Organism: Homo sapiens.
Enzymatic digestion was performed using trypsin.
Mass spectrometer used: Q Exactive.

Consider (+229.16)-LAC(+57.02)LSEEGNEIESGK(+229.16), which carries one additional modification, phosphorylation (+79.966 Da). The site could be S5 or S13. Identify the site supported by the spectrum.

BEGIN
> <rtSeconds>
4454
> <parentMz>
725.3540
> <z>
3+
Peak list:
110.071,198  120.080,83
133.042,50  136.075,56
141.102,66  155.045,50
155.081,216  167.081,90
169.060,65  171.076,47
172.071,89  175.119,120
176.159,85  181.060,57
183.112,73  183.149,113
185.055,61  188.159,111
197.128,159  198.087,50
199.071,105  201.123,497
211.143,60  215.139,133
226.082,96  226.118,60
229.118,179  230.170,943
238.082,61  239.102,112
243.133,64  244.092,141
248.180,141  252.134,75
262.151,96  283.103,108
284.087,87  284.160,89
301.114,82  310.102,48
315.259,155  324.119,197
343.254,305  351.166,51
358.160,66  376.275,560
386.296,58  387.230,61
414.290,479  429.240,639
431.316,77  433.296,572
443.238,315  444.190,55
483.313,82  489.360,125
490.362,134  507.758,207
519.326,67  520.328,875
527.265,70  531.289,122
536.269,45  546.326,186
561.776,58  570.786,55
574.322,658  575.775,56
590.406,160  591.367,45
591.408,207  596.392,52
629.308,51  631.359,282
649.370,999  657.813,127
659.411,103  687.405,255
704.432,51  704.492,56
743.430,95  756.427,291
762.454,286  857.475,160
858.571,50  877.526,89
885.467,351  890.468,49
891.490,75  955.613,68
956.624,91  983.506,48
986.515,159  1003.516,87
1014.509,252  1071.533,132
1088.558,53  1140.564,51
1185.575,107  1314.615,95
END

The modification is placed on S5, which gives (+229.16)-LAC(+57.02)LS(+79.97)EEGNEIESGK(+229.16). Agreement with y3 at 520.328, y4 at 649.370 and y5 at 762.454 is found for S5 but not for S13.

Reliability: 99%
Interpreted peaks: 133.042 imm(C(cam)) | 172.071 GN internal | 215.139 EI-28 internal | 226.082 NE-18 internal | 230.170 tag ion | 243.133 EI internal | 244.092 NE internal | 283.103 EGN-18 internal | 301.114 EGN internal | 315.259 a1 | 343.254 b1 | 376.275 y1 | 386.296 a2 | 414.290 b2 | 433.296 y2 | 520.328 y3 | 546.326 a3 | 574.322 b3 | 631.359 y4-18 | 649.370 y4 | 659.411 a4 | 687.405 b4 | 756.427 b5-98 | 762.454 y5 | 885.467 b6-98 | 891.490 y6 | 1014.509 b7-98 | 1071.533 b8-98 | 1185.575 b9-98 | 1314.615 b10-98